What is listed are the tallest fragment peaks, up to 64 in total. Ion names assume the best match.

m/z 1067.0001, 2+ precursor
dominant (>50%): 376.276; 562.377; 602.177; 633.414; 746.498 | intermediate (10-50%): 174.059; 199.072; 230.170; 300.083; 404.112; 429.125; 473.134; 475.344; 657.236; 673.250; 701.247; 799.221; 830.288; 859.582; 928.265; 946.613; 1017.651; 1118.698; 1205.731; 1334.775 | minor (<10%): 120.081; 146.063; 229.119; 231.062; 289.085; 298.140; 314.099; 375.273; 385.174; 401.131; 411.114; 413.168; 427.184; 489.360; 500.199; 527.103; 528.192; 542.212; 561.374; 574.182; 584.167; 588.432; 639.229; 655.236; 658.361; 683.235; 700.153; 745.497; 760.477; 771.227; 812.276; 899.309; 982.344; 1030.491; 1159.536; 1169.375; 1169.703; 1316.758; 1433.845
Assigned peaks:
mz,ion
376.276,y1 +K[TMT6plex]
475.344,y2 +V
562.377,y3 +S
633.414,y4 +A
746.498,y5 +L
859.582,y6 +I
946.613,y7 +S
1017.651,y8 +A
1118.698,y9 +T
1205.731,y10 +S
1334.775,y11 +E
1433.845,y12 +V
174.059,b1 +[Acetyl]-M
289.085,b2 +D
404.112,b3 +D
700.153,b5 +S[Phospho]E
799.221,b6 +V
928.265,b7 +E
1316.758,y11-H2O
473.134,b4-H3PO4
602.177,b5-H3PO4
701.247,b6-H3PO4
830.288,b7-H3PO4
1169.375,b10-H2O
146.063,a1
771.227,a6
229.119,internal-EV
231.062,internal-DD
527.103,internal-DDS[Phospho]E
230.170,cleaved tag
Proposed peptide: [Acetyl]-MDDS[Phospho]EVESTASILASVK[TMT6plex]
Confidence: 99%
Modified residues: acetylation on the N-terminus, phosphorylation on S4 and a TMT 6/10/11-plex tag on K17
Chemical formula: C83[13C]4H147N19[15N]O37PS
Theoretical neutral mass: 2131.9799 Da
Mass error: +2.7 ppm
Share of listed intensity explained: 78%
Cleavages seen: 15 of 16
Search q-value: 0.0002

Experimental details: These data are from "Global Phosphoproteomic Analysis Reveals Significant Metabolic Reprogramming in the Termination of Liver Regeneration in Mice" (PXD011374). Species sampled: Mus musculus. Sample conditions: material: liver; extract: phosphopeptides (IMAC enrichment). The digesting enzyme was trypsin. Fragmentation was carried out by HCD, with Q Exactive Plus as the instrument.